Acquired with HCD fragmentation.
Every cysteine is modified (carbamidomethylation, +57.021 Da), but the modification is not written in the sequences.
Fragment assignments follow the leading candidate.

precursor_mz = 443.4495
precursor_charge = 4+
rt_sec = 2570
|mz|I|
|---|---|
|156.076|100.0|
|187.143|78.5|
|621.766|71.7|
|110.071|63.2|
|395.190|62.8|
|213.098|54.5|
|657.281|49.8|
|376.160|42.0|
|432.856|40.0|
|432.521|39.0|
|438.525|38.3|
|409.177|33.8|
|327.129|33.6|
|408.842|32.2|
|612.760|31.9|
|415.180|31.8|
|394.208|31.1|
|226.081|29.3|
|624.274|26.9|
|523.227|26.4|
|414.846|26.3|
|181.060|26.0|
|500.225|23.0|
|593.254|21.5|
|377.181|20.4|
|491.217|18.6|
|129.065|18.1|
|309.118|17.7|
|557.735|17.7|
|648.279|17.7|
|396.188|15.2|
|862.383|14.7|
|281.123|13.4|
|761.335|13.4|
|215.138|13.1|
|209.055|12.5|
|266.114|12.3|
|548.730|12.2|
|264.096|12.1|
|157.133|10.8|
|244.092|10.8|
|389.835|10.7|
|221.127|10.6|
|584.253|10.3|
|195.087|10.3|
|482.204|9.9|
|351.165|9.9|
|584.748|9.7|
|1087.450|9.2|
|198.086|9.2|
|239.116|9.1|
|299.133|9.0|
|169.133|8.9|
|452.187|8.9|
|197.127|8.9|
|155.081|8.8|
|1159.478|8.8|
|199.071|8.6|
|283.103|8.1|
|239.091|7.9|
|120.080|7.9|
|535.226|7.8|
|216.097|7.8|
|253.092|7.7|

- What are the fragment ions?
    110.071 imm. H
  120.080 imm. F
  129.065 internal AG
  156.076 y1
  187.143 internal TI-CO
  195.087 y2-H2O
  197.127 internal TI-H2O
  213.098 y2
  215.138 internal TI
  216.097 a2
  226.081 b2-H2O
  244.092 b2
  253.092 internal N(+0.98)H
  327.129 b3-H2O
  376.160 y3
  414.846 y11(3+)
  415.180 y11(3+) M+1
  438.525 y12(3+)
  491.217 y8-H2O(2+)
  500.225 y8(2+)
  523.227 y4
  548.730 y9-H2O(2+)
  557.735 y9(2+)
  584.253 y10-H2O(2+)
  584.748 y10-NH3(2+)
  593.254 y10(2+)
  612.760 y11-H2O(2+)
  621.766 y11(2+)
  624.274 y5
  648.279 y12-H2O(2+)
  657.281 y12(2+)
  761.335 y6
  862.383 y7

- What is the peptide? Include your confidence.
  ENTIAGAN(+0.98)HTHTFYGH, 0.99

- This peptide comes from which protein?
  Uncharacterized protein C10orf62 (C10orf62, Q5T681), residues 187 to 202.